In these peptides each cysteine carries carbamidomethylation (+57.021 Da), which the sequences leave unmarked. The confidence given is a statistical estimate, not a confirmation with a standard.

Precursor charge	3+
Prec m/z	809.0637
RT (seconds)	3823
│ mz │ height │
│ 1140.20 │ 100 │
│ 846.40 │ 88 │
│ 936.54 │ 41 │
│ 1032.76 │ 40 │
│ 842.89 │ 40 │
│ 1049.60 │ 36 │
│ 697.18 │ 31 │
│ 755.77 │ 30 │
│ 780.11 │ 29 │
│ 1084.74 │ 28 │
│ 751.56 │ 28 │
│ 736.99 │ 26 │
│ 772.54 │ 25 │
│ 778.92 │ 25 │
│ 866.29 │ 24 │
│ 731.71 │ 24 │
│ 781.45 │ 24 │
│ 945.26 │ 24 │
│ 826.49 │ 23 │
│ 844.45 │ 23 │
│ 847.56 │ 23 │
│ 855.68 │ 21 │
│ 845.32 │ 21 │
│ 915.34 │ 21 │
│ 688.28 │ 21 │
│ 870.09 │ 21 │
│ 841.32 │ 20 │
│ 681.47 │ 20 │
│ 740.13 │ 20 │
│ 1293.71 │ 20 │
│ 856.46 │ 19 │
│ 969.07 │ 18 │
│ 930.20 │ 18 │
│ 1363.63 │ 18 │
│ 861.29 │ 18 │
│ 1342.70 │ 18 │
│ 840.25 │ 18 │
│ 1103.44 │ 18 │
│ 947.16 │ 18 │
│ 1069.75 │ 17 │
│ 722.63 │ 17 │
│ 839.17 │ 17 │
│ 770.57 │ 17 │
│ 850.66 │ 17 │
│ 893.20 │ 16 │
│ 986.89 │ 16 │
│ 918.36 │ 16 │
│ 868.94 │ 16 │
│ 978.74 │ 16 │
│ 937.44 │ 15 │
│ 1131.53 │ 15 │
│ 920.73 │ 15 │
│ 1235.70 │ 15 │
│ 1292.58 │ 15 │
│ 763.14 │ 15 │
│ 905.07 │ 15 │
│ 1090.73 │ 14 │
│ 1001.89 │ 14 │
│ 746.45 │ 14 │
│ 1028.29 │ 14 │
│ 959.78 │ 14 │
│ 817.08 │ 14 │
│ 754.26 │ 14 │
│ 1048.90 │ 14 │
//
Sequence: EQIESLEHDLQASVDELQDVK
Reliability: 99%
Mods: none
Elemental formula: C102H165N27O41
Intensity explained: 24%
Bonds covered: 7 of 20
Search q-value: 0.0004
Protein match: Coiled-coil domain-containing protein 149 (CCDC149, Q6ZUS6)
Position in protein: 107-127
Protein's organism: Homo sapiens
Peak assignments:
697.18 → b12^2+
846.40 → y7
847.56 → y7 13C
969.07 → b17^2+
1028.29 → y18^2+
1032.76 → y9
1084.74 → y19^2+
1090.73 → b19^2+
1140.20 → b20^2+

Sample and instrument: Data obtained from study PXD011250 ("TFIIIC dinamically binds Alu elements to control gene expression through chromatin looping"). Source organism: Homo sapiens. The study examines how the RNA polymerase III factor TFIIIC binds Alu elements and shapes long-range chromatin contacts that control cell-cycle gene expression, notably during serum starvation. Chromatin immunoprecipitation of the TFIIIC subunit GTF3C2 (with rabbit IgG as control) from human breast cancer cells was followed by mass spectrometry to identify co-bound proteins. Experimental condition: extract: chromatin immunoprecipitation, on-bead tryptic digest. Proteolytic enzyme: trypsin. Instrument: LTQ Orbitrap Velos; fragmentation: CID. MS2 resolution: low (0.5 m/z tolerance).